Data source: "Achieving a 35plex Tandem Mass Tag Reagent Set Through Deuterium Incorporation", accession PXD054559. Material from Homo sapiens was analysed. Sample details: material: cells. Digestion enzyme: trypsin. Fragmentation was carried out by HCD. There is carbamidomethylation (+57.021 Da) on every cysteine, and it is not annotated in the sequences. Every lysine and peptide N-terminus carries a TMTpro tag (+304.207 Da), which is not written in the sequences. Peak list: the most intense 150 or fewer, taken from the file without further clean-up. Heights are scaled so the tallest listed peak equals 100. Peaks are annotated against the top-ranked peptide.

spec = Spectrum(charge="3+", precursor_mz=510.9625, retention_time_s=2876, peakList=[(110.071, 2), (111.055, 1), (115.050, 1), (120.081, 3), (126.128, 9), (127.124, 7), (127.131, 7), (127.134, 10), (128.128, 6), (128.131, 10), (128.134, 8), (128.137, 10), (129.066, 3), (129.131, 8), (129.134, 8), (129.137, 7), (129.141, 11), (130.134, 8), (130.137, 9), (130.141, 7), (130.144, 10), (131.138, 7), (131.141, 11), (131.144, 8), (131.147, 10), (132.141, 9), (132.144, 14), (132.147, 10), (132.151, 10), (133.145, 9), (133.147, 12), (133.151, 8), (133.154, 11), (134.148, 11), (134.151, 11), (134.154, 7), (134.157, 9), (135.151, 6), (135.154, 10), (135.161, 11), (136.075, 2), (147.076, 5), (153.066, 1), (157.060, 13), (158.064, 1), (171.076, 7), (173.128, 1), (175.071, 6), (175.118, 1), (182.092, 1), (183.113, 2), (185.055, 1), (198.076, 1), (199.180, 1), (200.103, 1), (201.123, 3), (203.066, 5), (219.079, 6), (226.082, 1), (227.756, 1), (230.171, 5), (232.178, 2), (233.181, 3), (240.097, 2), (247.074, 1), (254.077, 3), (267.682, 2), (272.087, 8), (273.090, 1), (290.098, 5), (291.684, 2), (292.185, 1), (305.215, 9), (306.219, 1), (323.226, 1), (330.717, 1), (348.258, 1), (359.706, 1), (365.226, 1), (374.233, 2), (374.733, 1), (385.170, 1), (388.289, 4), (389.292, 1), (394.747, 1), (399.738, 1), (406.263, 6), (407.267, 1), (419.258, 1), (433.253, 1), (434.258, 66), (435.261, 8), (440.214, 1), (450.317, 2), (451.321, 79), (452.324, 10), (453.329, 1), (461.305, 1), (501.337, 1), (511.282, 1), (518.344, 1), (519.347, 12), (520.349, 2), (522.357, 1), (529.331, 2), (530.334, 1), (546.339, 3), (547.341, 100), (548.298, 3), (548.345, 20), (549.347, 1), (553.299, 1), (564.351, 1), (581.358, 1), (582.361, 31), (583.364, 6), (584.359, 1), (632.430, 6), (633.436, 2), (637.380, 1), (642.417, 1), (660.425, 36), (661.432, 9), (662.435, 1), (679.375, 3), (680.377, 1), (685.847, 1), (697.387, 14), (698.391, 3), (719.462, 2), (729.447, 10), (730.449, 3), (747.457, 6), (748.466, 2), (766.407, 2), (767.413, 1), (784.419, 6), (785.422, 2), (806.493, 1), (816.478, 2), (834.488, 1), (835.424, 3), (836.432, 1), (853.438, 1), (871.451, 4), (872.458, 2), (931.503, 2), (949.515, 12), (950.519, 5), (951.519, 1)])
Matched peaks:
451.321: y1 +K
582.361: y2 +M
291.684: y2(2+)
697.387: y3 +D
784.419: y4 +S
871.451: y5 +S
434.258: b1 +E
547.341: b2 +L
660.425: b3 +L
747.457: b4 +S
834.488: b5 +S
949.515: b6 +D
564.351: y2-H2O
679.375: y3-H2O
766.407: y4-H2O
853.438: y5-H2O
529.331: b2-H2O
642.417: b3-H2O
729.447: b4-H2O
816.478: b5-H2O
931.503: b6-H2O
406.263: a1
519.347: a2
632.430: a3
719.462: a4
806.493: a5
147.076: int. SS-CO
157.060: int. SS-H2O
173.128: int. LS-CO
175.071: int. SS
183.113: int. LS-H2O
185.055: int. SD-H2O
201.123: int. LS
203.066: int. SD
219.079: int. DM-CO
247.074: int. DM
272.087: int. SSD-H2O
290.098: int. SSD
305.215: whole tag
126.128: reporter ion
127.124: reporter ion
127.131: reporter ion
127.134: reporter ion
128.128: reporter ion
128.131: reporter ion
128.134: reporter ion
128.137: reporter ion
129.131: reporter ion
129.134: reporter ion
129.137: reporter ion
129.141: reporter ion
130.134: reporter ion
130.137: reporter ion
130.141: reporter ion
130.144: reporter ion
131.138: reporter ion
131.141: reporter ion
131.144: reporter ion
131.147: reporter ion
132.141: reporter ion
132.144: reporter ion
132.147: reporter ion
132.151: reporter ion
133.145: reporter ion
133.147: reporter ion
133.151: reporter ion
133.154: reporter ion
134.148: reporter ion
134.151: reporter ion
134.154: reporter ion
134.157: reporter ion
135.151: reporter ion
135.154: reporter ion
135.161: reporter ion
158.064: int. SS-H2O isotope
273.090: int. SSD-H2O isotope
292.185: y2(2+) isotope
306.219: whole tag isotope
407.267: a1 isotope
435.261: b1 isotope
452.324: y1 isotope
453.329: y1 2nd isotope
520.349: a2 isotope
530.334: b2-H2O isotope
548.345: b2 isotope
549.347: b2 2nd isotope
583.364: y2 isotope
633.436: a3 isotope
661.432: b3 isotope
662.435: b3 2nd isotope
680.377: y3-H2O isotope
698.391: y3 isotope
730.449: b4-H2O isotope
748.466: b4 isotope
767.413: y4-H2O isotope
785.422: y4 isotope
872.458: y5 isotope
950.519: b6 isotope
951.519: b6 2nd isotope
Candidates:
  ELLSSDMK: 99%
PTMs: only the fixed ones
Precursor mass error: +2.4 ppm
Matched intensity: 91%
Backbone bonds with an ion: 7 of 7
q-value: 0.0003
Protein: Ribosomal oxygenase 2 (RIOX2, Q8IUF8)
Residues: 324-331
Species: Homo sapiens
Measured neutral mass: 1529.866 Da
Order not fixed by the main ion series: none